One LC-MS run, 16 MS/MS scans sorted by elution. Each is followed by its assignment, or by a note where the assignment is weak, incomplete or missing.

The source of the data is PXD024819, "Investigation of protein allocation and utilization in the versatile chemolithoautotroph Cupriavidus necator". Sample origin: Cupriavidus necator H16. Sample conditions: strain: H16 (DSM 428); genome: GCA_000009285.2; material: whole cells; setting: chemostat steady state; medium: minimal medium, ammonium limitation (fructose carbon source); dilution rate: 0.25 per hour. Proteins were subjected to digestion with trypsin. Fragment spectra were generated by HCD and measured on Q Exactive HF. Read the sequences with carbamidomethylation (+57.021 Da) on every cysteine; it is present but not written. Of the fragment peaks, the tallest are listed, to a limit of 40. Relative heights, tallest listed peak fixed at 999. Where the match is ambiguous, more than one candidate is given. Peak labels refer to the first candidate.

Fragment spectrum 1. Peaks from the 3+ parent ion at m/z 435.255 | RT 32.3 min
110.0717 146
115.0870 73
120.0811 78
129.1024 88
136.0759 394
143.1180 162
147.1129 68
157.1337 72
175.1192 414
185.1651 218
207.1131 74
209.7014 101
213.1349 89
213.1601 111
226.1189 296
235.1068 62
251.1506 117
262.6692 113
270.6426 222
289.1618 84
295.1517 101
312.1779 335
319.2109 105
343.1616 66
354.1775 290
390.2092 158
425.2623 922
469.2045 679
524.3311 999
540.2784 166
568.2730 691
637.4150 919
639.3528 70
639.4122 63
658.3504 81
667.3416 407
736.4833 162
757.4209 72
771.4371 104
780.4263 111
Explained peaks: [(175.1192, "y1+"), (312.1779, "y2+"), (425.2623, "y3+"), (213.1349, "y3++"), (524.3311, "y4+"), (262.6692, "y4++"), (637.4150, "y5+"), (319.2109, "y5++"), (736.4833, "y6+"), (226.1189, "b2+"), (354.1775, "b3+"), (469.2045, "b4+"), (568.2730, "b5+"), (667.3416, "b6+"), (780.4263, "b7+"), (295.1517, "y2-NH3+"), (540.2784, "a5+"), (185.1651, "internal VL-CO"), (213.1601, "internal VL"), (251.1506, "internal IH"), (343.1616, "internal QDV"), (110.0717, "immonium H")]
Proposed sequence: PQQDVVLVIHR (secure, 99%)
Mods: none | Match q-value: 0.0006 | Source protein: Aconitate hydratase (acnA, Q0K8F1)

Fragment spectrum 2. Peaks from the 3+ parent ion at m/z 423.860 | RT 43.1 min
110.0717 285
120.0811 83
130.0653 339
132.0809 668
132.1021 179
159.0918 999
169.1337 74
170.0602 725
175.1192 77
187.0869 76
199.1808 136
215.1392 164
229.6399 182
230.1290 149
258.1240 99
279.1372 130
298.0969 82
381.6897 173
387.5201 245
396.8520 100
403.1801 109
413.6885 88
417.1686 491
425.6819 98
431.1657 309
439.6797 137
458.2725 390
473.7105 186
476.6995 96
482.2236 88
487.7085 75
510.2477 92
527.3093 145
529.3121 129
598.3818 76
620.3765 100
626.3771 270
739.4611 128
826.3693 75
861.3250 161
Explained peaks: [(132.1021, "y1+"), (279.1372, "y2+"), (826.3693, "y6+"), (413.6885, "y6++"), (258.1240, "b2+"), (439.6797, "b6++"), (215.1392, "y2-CH4SO+"), (381.6897, "y6-CH4SO++"), (230.1290, "a2+"), (110.0717, "immonium H"), (159.0918, "immonium W")]
Proposed sequence: WAWHCHLM(ox)L (probable, 90%)
Mods: oxidation on M8 | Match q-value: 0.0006 | Source protein: Copper resistance protein A, multi-copper oxidase (copA, Q0JZ57) | Termini: one end was not made by the enzyme

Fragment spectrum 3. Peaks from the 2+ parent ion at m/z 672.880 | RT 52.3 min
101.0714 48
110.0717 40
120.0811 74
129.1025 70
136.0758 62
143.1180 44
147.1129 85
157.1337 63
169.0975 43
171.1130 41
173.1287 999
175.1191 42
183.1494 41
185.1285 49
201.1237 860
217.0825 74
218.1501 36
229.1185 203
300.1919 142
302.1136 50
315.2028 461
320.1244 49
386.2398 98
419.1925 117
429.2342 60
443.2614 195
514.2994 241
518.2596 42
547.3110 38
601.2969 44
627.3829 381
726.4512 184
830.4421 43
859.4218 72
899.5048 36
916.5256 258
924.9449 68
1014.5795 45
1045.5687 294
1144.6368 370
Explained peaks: [(147.1129, "y1+"), (218.1501, "y2+"), (315.2028, "y3+"), (386.2398, "y4+"), (443.2614, "y5+"), (514.2994, "y6+"), (627.3829, "y7+"), (726.4512, "y8+"), (916.5256, "y9+"), (1045.5687, "y10+"), (1144.6368, "y11+"), (201.1237, "b2+"), (300.1919, "b3+"), (429.2342, "b4+"), (129.1025, "y1-H2O+"), (899.5048, "y9-NH3+"), (601.2969, "b5-H2O+"), (173.1287, "a2+"), (157.1337, "internal LA-CO"), (169.0975, "internal AP"), (185.1285, "internal LA"), (229.1185, "internal VE"), (302.1136, "internal EW(kyn)-H2O"), (320.1244, "internal EW(kyn)"), (419.1925, "internal VEW(kyn)"), (518.2596, "internal VVEW(kyn)")]
Proposed sequence: TVVEW(kyn)VLAGAPAK (probable, 90%)
Mods: oxidation to kynurenine on W5 | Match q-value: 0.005 | Source protein: C-type cytochrome (H16_A3570, Q0K5U3)

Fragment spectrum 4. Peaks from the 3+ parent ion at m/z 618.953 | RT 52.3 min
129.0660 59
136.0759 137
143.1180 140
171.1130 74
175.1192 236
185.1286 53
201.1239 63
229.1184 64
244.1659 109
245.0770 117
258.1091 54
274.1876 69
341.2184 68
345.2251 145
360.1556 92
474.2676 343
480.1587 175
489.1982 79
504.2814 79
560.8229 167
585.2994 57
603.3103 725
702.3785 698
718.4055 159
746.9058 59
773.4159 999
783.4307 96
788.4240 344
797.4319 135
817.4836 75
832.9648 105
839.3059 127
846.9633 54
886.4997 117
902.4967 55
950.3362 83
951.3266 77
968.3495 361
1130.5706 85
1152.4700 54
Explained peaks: [(175.1192, "y1+"), (274.1876, "y2+"), (345.2251, "y3+"), (474.2676, "y4+"), (603.3103, "y5+"), (702.3785, "y6+"), (773.4159, "y7+"), (886.4997, "y8+"), (1130.5706, "y10+"), (480.1587, "b4+"), (839.3059, "b7+"), (968.3495, "b8+"), (1152.4700, "b10+"), (585.2994, "y5-H2O+"), (950.3362, "b8-H2O+"), (951.3266, "b8-NH3+"), (143.1180, "internal AV-CO"), (171.1130, "internal AV"), (185.1286, "internal IA"), (201.1239, "internal VE-CO"), (229.1184, "internal VE"), (245.0770, "internal DE"), (360.1556, "internal PFD"), (489.1982, "internal PFDE")]
Proposed sequence: M(ox)SMNPFDEIAVEEAVR picked at isotope +1 (favoured, 70%); or MSM(ox)NPFDEIAVEEAVR picked at isotope +1 (outside chance, 30%)
Source protein: Electron transfer flavoprotein subunit beta (fixA, Q0KDG0)

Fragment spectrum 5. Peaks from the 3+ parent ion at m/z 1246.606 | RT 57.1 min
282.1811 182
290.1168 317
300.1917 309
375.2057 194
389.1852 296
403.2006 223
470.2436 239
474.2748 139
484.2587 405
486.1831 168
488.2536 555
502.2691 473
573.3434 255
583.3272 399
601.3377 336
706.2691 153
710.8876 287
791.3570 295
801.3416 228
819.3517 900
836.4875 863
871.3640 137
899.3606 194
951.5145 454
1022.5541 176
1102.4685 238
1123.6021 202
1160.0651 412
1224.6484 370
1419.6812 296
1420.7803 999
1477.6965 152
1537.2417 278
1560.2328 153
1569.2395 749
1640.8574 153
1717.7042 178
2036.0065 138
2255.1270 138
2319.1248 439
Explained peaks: [(836.4875, "y7+"), (951.5145, "y8+"), (1022.5541, "y9+"), (1123.6021, "y10+"), (1224.6484, "y11+"), (1420.7803, "y13+"), (710.8876, "y13++"), (1640.8574, "y15+"), (2036.0065, "y18+"), (2319.1248, "y21+"), (1160.0651, "y21++"), (1569.2395, "y29++"), (300.1917, "b3+"), (488.2536, "b5+"), (601.3377, "b6+"), (1419.6812, "b14+"), (2255.1270, "y21-CH4SO+"), (1537.2417, "y29-CH4SO++"), (1560.2328, "y29-H2O++"), (282.1811, "b3-H2O+"), (470.2436, "b5-H2O+"), (583.3272, "b6-H2O+"), (573.3434, "a6+"), (290.1168, "internal TMG"), (389.1852, "internal VTMG"), (403.2006, "internal TMGI"), (486.1831, "internal PSN(deam)GE")]
Proposed sequence: VVTMGIPSN(deam)GEYGIPADTM(ox)FGYPVTTAN(deam)GKYEIVK (favoured, 80%)

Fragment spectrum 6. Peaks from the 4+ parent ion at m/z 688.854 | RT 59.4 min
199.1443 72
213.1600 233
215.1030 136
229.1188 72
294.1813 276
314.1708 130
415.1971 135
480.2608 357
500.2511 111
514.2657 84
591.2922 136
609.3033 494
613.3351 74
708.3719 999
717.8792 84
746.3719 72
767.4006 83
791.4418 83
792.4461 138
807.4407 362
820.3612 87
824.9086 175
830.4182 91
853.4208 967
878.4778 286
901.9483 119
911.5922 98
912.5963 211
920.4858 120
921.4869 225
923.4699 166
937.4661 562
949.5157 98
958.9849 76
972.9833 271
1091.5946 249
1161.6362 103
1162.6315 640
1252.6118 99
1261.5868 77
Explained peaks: [(294.1813, "y2+"), (480.2608, "y3+"), (609.3033, "y4+"), (708.3719, "y5+"), (807.4407, "y6+"), (878.4778, "y7+"), (949.5157, "y8+"), (215.1030, "b2+"), (314.1708, "b3+"), (500.2511, "b4+"), (613.3351, "b5+"), (1252.6118, "b10+"), (767.4006, "b13++"), (824.9086, "b14++"), (853.4208, "b15++"), (901.9483, "b16++"), (937.4661, "b17++"), (972.9833, "b18++"), (591.2922, "y4-H2O+"), (199.1443, "internal VV"), (229.1188, "internal VE"), (415.1971, "internal VEW"), (514.2657, "internal DVWL")]
Proposed sequence: VDVWLTTYHHPLADGPAAVVEWFK picked at isotope +1 (secure, 99%)
Mods: none | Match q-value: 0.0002 | Source protein: Trans-aconitate 2-methyltransferase (H16_A0107, Q0KFG2)

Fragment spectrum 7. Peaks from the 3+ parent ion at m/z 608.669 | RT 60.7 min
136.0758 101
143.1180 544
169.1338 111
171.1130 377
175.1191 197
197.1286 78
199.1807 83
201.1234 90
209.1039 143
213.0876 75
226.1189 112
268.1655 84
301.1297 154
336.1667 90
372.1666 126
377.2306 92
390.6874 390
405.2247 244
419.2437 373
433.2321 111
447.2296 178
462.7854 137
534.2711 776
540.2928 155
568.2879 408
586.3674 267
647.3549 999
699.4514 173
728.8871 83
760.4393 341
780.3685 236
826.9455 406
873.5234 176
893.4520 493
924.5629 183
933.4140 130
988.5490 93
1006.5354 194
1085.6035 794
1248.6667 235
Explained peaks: [(175.1191, "y1+"), (419.2437, "y3+"), (534.2711, "y4+"), (647.3549, "y5+"), (760.4393, "y6+"), (873.5234, "y7+"), (988.5490, "y8+"), (1085.6035, "y9+"), (1248.6667, "y10+"), (728.8871, "y12++"), (826.9455, "y14++"), (171.1130, "b2+"), (268.1655, "b3+"), (143.1180, "a2+"), (169.1338, "internal PV-CO"), (197.1286, "internal PV"), (209.1039, "internal AH"), (213.0876, "internal PD"), (301.1297, "internal HY"), (372.1666, "internal AHY"), (405.2247, "internal PVAH"), (568.2879, "internal PVAHY"), (136.0758, "immonium Y")]
Proposed sequence: VAPVAHYPDLLLDMLR picked at isotope +1 (secure, 99%)
Mods: none | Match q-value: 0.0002 | Source protein: Circularly permuted type 2 ATP-grasp protein (H16_A1180, Q0KCF0)

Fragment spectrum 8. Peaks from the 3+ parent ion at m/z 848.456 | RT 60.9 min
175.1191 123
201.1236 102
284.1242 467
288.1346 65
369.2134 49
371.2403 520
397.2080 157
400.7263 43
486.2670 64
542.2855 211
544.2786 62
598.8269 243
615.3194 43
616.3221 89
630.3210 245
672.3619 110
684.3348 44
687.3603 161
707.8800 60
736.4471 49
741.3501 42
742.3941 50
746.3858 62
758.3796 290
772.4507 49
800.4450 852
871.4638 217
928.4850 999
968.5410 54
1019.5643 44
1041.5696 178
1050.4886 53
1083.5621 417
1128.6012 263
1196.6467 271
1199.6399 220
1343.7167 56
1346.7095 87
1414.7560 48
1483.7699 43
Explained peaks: [(175.1191, "y1+"), (371.2403, "y3+"), (486.2670, "y4+"), (630.3210, "y6+"), (758.3796, "y7+"), (871.4638, "y8+"), (928.4850, "y9+"), (1041.5696, "y10+"), (1128.6012, "y11+"), (1199.6399, "y12+"), (1346.7095, "y13+"), (616.3221, "b5+"), (687.3603, "b6+"), (800.4450, "b7+"), (400.7263, "b7++"), (968.5410, "b9+"), (1083.5621, "b10+"), (542.2855, "b10++"), (1196.6467, "b11+"), (598.8269, "b11++"), (1343.7167, "b12+"), (672.3619, "b12++"), (1414.7560, "b13+"), (707.8800, "b13++"), (741.3501, "y7-NH3+"), (736.4471, "b7-CH4SO+"), (1019.5643, "b10-CH4SO+"), (1483.7699, "b14-H2O+"), (742.3941, "b14-H2O++"), (772.4507, "a7+"), (201.1236, "internal SL"), (284.1242, "internal PAD"), (397.2080, "internal LPAD"), (544.2786, "internal PADLF")]
Proposed sequence: RAM(ox)QIALPADLFASLGIQSGDPVR picked at isotope +1 (secure, 99%)
Mods: oxidation on M3 | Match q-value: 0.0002 | Source protein: NADH-quinone oxidoreductase (nuoG, Q0KCS4)

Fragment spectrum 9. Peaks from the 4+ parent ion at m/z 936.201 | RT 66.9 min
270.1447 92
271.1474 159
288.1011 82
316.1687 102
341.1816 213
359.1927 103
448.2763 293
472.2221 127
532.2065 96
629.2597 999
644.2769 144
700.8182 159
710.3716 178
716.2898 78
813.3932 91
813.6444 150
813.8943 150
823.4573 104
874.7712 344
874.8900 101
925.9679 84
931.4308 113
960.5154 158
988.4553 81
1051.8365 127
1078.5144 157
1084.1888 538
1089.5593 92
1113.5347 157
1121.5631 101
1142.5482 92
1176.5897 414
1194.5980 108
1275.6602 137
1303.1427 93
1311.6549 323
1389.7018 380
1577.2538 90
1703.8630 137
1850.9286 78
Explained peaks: [(448.2763, "y4+"), (710.3716, "y6+"), (823.4573, "y7+"), (960.5154, "y8+"), (1089.5593, "y9+"), (1176.5897, "y10+"), (1275.6602, "y11+"), (1389.7018, "y12+"), (1703.8630, "y15+"), (1850.9286, "y16+"), (925.9679, "y16++"), (1194.5980, "y20++"), (1311.6549, "y22++"), (874.7712, "y22+++"), (1577.2538, "y27++"), (1051.8365, "y27+++"), (1084.1888, "y28+++"), (316.1687, "b3+"), (1303.1427, "y22-NH3++"), (472.2221, "b5-H2O+"), (532.2065, "internal PTSMD"), (629.2597, "internal PPTSMD")]
Proposed sequence: LAMSSPPTSMDPHFYNLFSNINVSEHIFDSLTK picked at isotope +2 (probable, 90%)
Mods: none | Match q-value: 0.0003 | Source protein: ABC transporter substrate-binding protein (H16_A3298, Q0K6J9)

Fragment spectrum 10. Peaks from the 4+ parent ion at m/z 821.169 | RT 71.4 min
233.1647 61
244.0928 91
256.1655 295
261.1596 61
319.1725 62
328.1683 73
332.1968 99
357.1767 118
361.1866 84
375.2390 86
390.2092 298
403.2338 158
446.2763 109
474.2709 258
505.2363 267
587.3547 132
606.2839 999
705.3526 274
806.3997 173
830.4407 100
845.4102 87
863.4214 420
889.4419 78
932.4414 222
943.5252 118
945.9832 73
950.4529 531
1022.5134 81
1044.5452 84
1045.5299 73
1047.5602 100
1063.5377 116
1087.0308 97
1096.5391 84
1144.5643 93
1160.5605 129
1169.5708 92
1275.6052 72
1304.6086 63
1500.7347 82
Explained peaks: [(319.1725, "y3+"), (390.2092, "y4+"), (505.2363, "y5+"), (606.2839, "y6+"), (705.3526, "y7+"), (806.3997, "y8+"), (863.4214, "y9+"), (950.4529, "y10+"), (1063.5377, "y11+"), (1169.5708, "y22++"), (256.1655, "b3+"), (403.2338, "b4+"), (474.2709, "b5+"), (587.3547, "b6+"), (830.4407, "b8+"), (943.5252, "b9+"), (889.4419, "b16++"), (945.9832, "b17++"), (845.4102, "y9-H2O+"), (932.4414, "y10-H2O+"), (1045.5299, "y11-H2O+"), (1022.5134, "y20-H2O++"), (1087.0308, "y21-H2O++"), (1160.5605, "y22-H2O++"), (375.2390, "a4+"), (446.2763, "a5+"), (233.1647, "internal LF-CO"), (244.0928, "internal DQ"), (261.1596, "internal LF"), (328.1683, "internal PVM"), (332.1968, "internal ALF"), (357.1767, "internal IDQ")]
Proposed sequence: AALFAIDQLFEDTGERLPVMISGTVTDASGR picked at isotope +1 (secure, 99%)
Mods: none | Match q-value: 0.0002

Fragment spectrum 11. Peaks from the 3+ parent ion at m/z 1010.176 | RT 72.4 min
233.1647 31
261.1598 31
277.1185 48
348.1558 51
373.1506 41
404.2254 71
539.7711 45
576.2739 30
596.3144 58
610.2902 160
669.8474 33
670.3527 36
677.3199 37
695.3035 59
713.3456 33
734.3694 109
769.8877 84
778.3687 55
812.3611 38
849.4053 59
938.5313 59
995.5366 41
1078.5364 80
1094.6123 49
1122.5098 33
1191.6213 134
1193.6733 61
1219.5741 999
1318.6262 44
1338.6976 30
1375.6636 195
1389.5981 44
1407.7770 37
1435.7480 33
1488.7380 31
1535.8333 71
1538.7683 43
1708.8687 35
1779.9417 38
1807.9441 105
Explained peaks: [(404.2254, "y4+"), (576.2739, "y6+"), (677.3199, "y7+"), (778.3687, "y8+"), (849.4053, "y9+"), (1219.5741, "y12+"), (610.2902, "y12++"), (1375.6636, "y14+"), (1488.7380, "y15+"), (261.1598, "b2+"), (1078.5364, "b10+"), (539.7711, "b10++"), (1191.6213, "b11+"), (596.3144, "b11++"), (1338.6976, "b12+"), (669.8474, "b12++"), (734.3694, "b13++"), (1538.7683, "b14+"), (769.8877, "b14++"), (1708.8687, "b16+"), (1807.9441, "b17+"), (233.1647, "a2+"), (1779.9417, "a17+"), (277.1185, "internal FE"), (348.1558, "internal FEA"), (670.3527, "b12++ iso1")]
Proposed sequence: LFN(deam)GRVTSMALFEALGVPLCATTGDASAR picked at isotope +2 (probable, 90%)
Mods: deamidation on N3

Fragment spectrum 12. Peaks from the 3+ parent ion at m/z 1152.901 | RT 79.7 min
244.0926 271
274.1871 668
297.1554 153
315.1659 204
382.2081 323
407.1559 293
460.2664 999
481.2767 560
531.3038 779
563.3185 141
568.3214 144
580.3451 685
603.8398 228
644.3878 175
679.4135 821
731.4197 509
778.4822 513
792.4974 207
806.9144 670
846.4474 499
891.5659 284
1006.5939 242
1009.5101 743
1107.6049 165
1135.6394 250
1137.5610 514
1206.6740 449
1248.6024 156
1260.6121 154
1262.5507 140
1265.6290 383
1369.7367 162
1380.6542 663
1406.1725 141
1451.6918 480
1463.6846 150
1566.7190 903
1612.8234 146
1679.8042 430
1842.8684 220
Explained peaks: [(274.1871, "y2+"), (460.2664, "y3+"), (531.3038, "y4+"), (644.3878, "y5+"), (731.4197, "y6+"), (846.4474, "y7+"), (1009.5101, "y8+"), (1137.5610, "y9+"), (1265.6290, "y10+"), (1380.6542, "y11+"), (1451.6918, "y12+"), (1566.7190, "y13+"), (1679.8042, "y14+"), (1842.8684, "y15+"), (382.2081, "b4+"), (481.2767, "b5+"), (580.3451, "b6+"), (679.4135, "b7+"), (778.4822, "b8+"), (891.5659, "b9+"), (1006.5939, "b10+"), (1135.6394, "b11+"), (1206.6740, "b12+"), (1369.7367, "b13+"), (1612.8234, "b15+"), (1248.6024, "y10-NH3+"), (563.3185, "b6-NH3+"), (244.0926, "internal NE"), (407.1559, "internal YNE")]
Proposed sequence: VPANVVVVLDEAYNEYLDADQQYDSLAWVR picked at isotope +2 (probable, 95%)
Mods: none | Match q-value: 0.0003 | Source protein: Histidinol-phosphate aminotransferase (hisC, Q0KDI1)

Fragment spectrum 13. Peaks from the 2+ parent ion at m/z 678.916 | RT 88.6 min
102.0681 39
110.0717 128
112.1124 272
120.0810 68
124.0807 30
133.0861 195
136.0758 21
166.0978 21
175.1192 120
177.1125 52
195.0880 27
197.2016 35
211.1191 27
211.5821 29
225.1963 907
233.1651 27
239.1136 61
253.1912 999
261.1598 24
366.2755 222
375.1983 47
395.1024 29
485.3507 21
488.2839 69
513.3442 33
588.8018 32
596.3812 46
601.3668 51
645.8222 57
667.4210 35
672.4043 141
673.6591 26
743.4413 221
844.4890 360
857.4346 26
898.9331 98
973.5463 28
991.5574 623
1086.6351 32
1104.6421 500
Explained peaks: [(175.1192, "y1+"), (375.1983, "y3+"), (488.2839, "y4+"), (601.3668, "y5+"), (672.4043, "y6+"), (743.4413, "y7+"), (844.4890, "y8+"), (991.5574, "y9+"), (1104.6421, "y10+"), (253.1912, "b2+"), (366.2755, "b3+"), (513.3442, "b4+"), (973.5463, "y9-H2O+"), (1086.6351, "y10-H2O+"), (596.3812, "b5-H2O+"), (667.4210, "b6-H2O+"), (112.1124, "a1+"), (225.1963, "a2+"), (485.3507, "a4+"), (233.1651, "internal IF-CO"), (261.1598, "internal IF"), (120.0810, "immonium F")]
Proposed sequence: (+26)-LLIFTAALLAER (favoured, 80%)

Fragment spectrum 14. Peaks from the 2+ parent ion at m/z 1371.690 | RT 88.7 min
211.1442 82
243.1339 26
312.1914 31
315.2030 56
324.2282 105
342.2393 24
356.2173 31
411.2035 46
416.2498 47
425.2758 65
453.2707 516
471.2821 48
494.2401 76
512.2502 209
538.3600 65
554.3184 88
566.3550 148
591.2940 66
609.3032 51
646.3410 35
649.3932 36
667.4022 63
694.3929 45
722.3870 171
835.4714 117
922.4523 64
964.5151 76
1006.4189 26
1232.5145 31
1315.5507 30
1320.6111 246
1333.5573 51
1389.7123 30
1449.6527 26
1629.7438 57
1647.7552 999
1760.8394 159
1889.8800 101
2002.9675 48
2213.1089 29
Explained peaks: [(315.2030, "y3+"), (416.2498, "y4+"), (646.3410, "y6+"), (922.4523, "y8+"), (1320.6111, "y11+"), (1449.6527, "y12+"), (1647.7552, "y14+"), (1760.8394, "y15+"), (1889.8800, "y16+"), (2002.9675, "y17+"), (2213.1089, "y19+"), (1629.7438, "y14-H2O+"), (411.2035, "b3-NH3+"), (512.2502, "b4-NH3+"), (609.3032, "b5-NH3+"), (722.3870, "b6-NH3+"), (835.4714, "b7-NH3+"), (964.5151, "b8-NH3+"), (211.1442, "internal PL"), (243.1339, "internal LE"), (312.1914, "internal ITP"), (324.2282, "internal PLL"), (356.2173, "internal LLE"), (425.2758, "internal ITPL"), (453.2707, "internal PLLE"), (566.3550, "internal PLLEI")]
Proposed sequence: QWITPLLEIPTEPWDFETETPAK picked at isotope +1 (secure, 98%)
Mods: none | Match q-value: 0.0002 | Source protein: Beta protein (H16_A0011, Q0KFQ8)

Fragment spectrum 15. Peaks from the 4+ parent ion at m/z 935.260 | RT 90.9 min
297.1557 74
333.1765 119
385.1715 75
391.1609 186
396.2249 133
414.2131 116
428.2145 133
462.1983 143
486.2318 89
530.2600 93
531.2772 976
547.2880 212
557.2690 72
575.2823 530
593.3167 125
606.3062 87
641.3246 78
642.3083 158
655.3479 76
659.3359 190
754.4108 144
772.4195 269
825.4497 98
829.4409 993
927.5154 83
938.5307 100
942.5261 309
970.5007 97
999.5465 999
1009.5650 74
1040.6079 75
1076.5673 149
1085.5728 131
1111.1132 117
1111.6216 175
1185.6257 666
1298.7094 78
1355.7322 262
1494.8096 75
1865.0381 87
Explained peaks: [(333.1765, "y3+"), (531.2772, "y5+"), (659.3359, "y6+"), (772.4195, "y7+"), (829.4409, "y8+"), (942.5261, "y9+"), (999.5465, "y10+"), (1185.6257, "y11+"), (593.3167, "y11++"), (1298.7094, "y12+"), (1355.7322, "y13+"), (391.1609, "b4+"), (462.1983, "b5+"), (575.2823, "b6+"), (970.5007, "b11+"), (1085.5728, "b23++"), (641.3246, "y6-H2O+"), (642.3083, "y6-NH3+"), (754.4108, "y7-H2O+"), (557.2690, "b6-H2O+"), (1076.5673, "b23-H2O++"), (547.2880, "a6+"), (297.1557, "internal PAGA"), (385.1715, "internal PTGE"), (396.2249, "internal GLQP"), (414.2131, "internal GIWG")]
Proposed sequence: FAGDALPAGAVSTAVALADKLETLVGIWGIGLQPTGEK picked at isotope +1 (probable, 90%)
Mods: none | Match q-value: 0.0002 | Source protein: Glycine--tRNA ligase beta subunit (glyS, Q0KEA0)

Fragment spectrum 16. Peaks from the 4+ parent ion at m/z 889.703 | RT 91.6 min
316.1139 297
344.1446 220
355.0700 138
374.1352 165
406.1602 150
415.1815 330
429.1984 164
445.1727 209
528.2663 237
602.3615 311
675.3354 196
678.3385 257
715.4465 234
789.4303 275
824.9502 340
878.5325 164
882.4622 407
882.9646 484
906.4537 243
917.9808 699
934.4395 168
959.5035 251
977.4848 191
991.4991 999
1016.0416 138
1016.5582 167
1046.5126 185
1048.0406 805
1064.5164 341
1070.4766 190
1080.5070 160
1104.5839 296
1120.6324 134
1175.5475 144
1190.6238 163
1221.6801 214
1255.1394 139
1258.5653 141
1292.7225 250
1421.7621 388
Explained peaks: [(602.3615, "y5+"), (715.4465, "y6+"), (1120.6324, "y9+"), (1221.6801, "y10+"), (1292.7225, "y11+"), (1421.7621, "y12+"), (789.4303, "y14++"), (824.9502, "y15++"), (882.4622, "y16++"), (917.9808, "y17++"), (991.4991, "y18++"), (1048.0406, "y19++"), (1104.5839, "y20++"), (1190.6238, "y22++"), (1255.1394, "y23++"), (344.1446, "b3+"), (415.1815, "b4+"), (528.2663, "b5+"), (675.3354, "b6+"), (1046.5126, "b9+"), (1175.5475, "b10+"), (959.5035, "y18-CH4SO++"), (1016.0416, "y19-CH4SO++"), (316.1139, "internal DEA"), (406.1602, "internal FEE"), (429.1984, "internal DEAL"), (882.9646, "y16++ iso1")]
Proposed sequence: VDEALFEELETALLM(ox)ADAGVEATEYLLGELRK picked at isotope +1 (secure, 99%)
Mods: oxidation on M15 | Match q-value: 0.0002 | Source protein: Signal recognition particle receptor FtsY (ftsY, Q0KEQ7)